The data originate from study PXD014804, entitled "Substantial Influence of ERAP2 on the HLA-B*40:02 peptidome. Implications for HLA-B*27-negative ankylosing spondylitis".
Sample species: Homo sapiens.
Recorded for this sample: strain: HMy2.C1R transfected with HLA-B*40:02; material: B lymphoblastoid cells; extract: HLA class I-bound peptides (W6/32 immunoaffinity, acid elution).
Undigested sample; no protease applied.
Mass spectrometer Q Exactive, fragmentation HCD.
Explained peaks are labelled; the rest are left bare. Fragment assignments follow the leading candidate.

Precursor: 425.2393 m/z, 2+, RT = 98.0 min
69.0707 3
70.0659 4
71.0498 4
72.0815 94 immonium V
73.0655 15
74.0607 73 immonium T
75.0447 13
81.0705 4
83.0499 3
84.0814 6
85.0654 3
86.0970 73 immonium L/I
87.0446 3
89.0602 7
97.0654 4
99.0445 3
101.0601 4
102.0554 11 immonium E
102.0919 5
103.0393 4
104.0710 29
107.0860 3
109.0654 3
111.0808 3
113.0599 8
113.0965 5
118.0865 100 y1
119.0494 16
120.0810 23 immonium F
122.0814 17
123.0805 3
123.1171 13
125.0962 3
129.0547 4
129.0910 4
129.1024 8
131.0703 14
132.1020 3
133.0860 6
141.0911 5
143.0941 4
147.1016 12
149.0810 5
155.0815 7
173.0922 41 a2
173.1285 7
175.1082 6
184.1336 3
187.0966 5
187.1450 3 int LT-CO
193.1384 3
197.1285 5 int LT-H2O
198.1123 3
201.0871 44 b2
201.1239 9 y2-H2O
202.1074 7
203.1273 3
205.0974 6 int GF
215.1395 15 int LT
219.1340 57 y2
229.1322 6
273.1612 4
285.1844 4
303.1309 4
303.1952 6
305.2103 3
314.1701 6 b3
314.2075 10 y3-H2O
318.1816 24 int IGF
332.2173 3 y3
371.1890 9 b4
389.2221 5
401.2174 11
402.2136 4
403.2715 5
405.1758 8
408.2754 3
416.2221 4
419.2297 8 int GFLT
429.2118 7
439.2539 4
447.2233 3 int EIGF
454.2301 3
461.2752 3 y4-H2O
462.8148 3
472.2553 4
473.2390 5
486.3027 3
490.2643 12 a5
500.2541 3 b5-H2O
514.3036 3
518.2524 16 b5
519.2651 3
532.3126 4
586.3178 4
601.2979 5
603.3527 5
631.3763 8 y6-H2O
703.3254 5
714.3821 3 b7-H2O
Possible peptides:
1. AEIGFLTV | 98%
PTMs: none | Precursor mass error: -0.4 ppm | Explained intensity: 61% | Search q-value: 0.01 | Organism: Homo sapiens